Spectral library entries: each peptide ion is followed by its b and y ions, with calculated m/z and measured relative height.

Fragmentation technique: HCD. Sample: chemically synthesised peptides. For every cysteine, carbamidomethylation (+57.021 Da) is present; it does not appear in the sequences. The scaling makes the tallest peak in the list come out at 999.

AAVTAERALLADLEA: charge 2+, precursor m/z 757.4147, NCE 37
143.081 130 b2
219.098 70 y2
242.150 110 b3
332.182 30 y3
343.198 50 b4
350.193 10 b7^2
385.711 30 b8^2
414.235 20 b5
442.253 30 b9^2
543.277 10 b6
699.378 110 b7
770.416 160 b8
883.500 270 b9
971.552 20 y9
996.584 180 b10
1067.621 110 b11
1100.595 20 y10
1171.632 30 y11
1182.648 999 b12
1272.679 50 y12
1295.732 50 b13

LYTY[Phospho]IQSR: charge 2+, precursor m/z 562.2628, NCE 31
175.119 40 y1
262.151 70 y2
277.155 130 b2
378.202 20 b3
390.210 90 y3
424.189 140 y6^2
503.294 170 y4
505.721 140 y7^2
621.232 10 b4
746.323 270 y5
847.371 999 y6
1010.434 160 y7

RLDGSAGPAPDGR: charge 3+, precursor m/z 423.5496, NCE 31
175.119 40 y1
222.614 190 y4^2
232.140 559 y2
270.192 10 b2
300.659 30 b6^2
306.659 140 y6^2
329.169 40 b7^2
335.169 20 y7^2
347.167 100 y3
377.696 10 b8^2
385.219 80 b3
442.241 40 b4
444.220 929 y4
515.257 260 y5
529.273 250 b5
600.310 130 b6
612.310 240 y6
657.331 999 b7
669.331 90 y7
825.421 40 b9

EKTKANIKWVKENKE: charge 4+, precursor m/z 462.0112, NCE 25
148.060 428 y1
324.172 71 y5^2
390.198 71 y3
453.586 143 y11^3
466.745 143 y7^2
496.284 143 y12^3
519.241 143 y4
523.963 71 b13^3
529.967 999 y13^3
530.793 143 y8^2
566.661 428 b14^3
572.665 214 y14^3
647.336 143 y5
679.875 143 y11^2